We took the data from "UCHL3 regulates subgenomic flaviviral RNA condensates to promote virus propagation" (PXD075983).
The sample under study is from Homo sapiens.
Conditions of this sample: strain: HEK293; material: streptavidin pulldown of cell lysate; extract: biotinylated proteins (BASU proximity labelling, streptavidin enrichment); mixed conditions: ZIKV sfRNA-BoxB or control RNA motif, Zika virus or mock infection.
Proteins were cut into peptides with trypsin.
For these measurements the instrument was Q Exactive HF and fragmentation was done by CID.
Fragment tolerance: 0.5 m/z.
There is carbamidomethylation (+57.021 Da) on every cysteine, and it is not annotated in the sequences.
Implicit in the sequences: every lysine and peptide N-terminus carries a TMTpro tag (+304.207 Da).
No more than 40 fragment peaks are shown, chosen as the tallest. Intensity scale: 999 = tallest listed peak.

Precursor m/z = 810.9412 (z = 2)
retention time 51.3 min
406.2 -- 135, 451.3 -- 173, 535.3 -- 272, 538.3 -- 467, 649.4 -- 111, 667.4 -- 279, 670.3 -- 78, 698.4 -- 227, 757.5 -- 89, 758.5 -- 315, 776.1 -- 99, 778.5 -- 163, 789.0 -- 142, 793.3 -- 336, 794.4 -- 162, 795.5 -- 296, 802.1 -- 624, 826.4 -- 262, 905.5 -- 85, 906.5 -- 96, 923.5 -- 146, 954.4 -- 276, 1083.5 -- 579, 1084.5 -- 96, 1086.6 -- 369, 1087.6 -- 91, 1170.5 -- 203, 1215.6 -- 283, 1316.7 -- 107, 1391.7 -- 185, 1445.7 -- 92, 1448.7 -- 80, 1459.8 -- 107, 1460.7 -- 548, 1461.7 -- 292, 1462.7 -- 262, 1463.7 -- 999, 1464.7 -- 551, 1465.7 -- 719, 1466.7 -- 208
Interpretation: TEYQQESK
Estimated confidence: high
Alternatives: n/a
Modified residues: only the fixed ones
Molecular formula: C58[13C]14H115N13[15N]4O24
Precursor error: +1.6 ppm
Share of listed intensity explained: 49%
Backbone bonds with an ion: 7 of 7
Neutral mass: 1619.868 Da
Interpreted peaks: 451.3 y1, 538.3 y2, 667.4 y3, 795.5 y4, 923.5 y5, 1086.6 y6, 1215.6 y7, 406.2 b1, 535.3 b2, 698.4 b3, 826.4 b4, 954.4 b5, 1083.5 b6, 1170.5 b7, 649.4 y3-H2O, 905.5 y5-H2O, 906.5 y5-NH3, 670.3 a3, 802.1 p-H2O++, 1084.5 b6 M+1, 1087.6 y6 M+1